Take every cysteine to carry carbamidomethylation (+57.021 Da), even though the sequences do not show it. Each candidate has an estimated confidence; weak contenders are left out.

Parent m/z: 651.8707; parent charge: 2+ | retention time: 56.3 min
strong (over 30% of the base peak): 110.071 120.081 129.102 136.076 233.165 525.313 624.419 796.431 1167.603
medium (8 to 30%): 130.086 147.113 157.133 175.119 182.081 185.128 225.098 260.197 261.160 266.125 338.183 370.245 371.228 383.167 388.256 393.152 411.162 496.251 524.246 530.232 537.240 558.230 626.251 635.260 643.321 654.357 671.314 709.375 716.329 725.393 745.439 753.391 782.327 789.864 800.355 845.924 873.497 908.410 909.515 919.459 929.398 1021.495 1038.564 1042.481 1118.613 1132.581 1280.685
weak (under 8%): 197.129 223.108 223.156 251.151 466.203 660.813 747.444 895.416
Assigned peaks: y1-18 129.10, a2 157.13, y1 147.11, b2 185.13, y9 1118.61, y1-17 130.09, y2 260.20, y6 747.44
Proposed peptides: {"AIEEIKVEMLK": "90%"}
Intensity explained: 12% | Cleavages seen: 4 of 10 | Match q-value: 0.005 | Neutral mass: 1301.727 Da | Order not shown by the fragments: A1-I2, E3-I5, K6-M9

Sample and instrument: Protease used: trypsin. How were the spectra acquired? On Orbitrap Exploris 480, using HCD.